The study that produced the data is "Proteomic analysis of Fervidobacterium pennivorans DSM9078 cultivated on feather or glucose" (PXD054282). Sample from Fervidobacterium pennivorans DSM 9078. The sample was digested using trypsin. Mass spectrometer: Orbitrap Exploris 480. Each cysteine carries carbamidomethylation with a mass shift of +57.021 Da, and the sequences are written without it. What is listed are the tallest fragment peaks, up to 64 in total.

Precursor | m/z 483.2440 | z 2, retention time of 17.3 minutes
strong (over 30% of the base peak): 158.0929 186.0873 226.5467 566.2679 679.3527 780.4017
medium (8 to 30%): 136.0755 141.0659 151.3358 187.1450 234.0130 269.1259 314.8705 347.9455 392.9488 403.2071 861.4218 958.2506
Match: NATIYNNR (99%)
Modifications: none; Molecular formula: C40H64N14O14; Calculated mass: 964.4726 Da; Organism: Fervidobacterium pennivorans; Neutral mass: 964.473 Da; Residues the ladder does not order: N1-A2, N6-R8
Peak assignments: {"immonium Y": 136.0755, "a2": 158.0929, "b2": 186.0873, "b3-H2O": 269.1259, "y3": 403.2071, "y4": 566.2679, "y5": 679.3527, "y6": 780.4017}